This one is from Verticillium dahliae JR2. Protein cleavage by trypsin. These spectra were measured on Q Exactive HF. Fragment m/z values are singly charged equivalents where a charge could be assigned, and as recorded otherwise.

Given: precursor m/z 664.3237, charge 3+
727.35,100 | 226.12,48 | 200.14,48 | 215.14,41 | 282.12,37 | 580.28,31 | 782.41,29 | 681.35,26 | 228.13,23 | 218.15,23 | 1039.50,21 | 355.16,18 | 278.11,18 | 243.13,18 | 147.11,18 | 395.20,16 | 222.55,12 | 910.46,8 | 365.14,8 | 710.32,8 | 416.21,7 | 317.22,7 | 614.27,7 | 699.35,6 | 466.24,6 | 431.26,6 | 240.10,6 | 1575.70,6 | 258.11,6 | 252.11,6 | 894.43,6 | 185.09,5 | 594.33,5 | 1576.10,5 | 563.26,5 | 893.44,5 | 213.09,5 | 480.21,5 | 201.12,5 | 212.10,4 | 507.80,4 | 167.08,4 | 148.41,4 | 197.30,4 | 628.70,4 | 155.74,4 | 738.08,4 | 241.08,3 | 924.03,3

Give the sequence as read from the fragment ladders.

The precursor's neutral mass is 1989.949 Da, given m/z 664.3237 and charge 3+.

Reading the y ions from the C-terminus, with water plus a proton (19.018) as the start:
y1 147.11: +128.09 = K
y2 218.15: +71.04 = A
y3 317.22: +99.07 = V
y4 431.26: +114.04 = N
y5 594.33: +163.07 = Y
y6 681.35: +87.02 = S
y7 782.41: +101.06 = T
y8 910.46: +128.05 = Q
y9 1039.50: +129.04 = E
The gap from the last y ion to the whole peptide (MH+) is 951.46, which corresponds to residues not identified by this step

The b ladder begins at 1.007 (a proton) and is read from the N-terminus:
b? 282.12: +281.11 = residues not identified by this step
b? 395.20: +113.08 = L/I
b? 466.24: +71.04 = A
b? 580.28: +114.04 = N
b? 727.35: +147.07 = F

The complement of y 1039.50 lies 225.11 from b 727.35: perhaps P + Q (order unknown)

These steps get as far as (281.11 Da)LANF(225.11 Da)EQTSYNVAK, leaving the gaps open. L = Leu or Ile.

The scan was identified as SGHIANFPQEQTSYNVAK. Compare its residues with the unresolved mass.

281.11 = SGH (calculated 281.112)
225.11 = PQ (calculated 225.111)
Its calculated mass is 1989.954 Da, and the precursor gives 1989.949.

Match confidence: 99%
Fragment ions: y1 at 147.11, y2-H2O at 200.14, y2-NH3 at 201.12, y2 at 218.15, int. PQ at 226.12, int. QE-H2O at 240.10, int. QE at 258.11, int. YN at 278.11, b3 at 282.12, y3 at 317.22, int. PQE at 355.16, int. SYN at 365.14, b4 at 395.20, y4 at 431.26, b5 at 466.24, int. QTSY at 480.21, b6-NH3 at 563.26, b6 at 580.28, y5 at 594.33, y6 at 681.35, a7 at 699.35, b7-NH3 at 710.32, b7 at 727.35, y7 at 782.41, y8-NH3 at 893.44, y8 at 910.46, y9 at 1039.50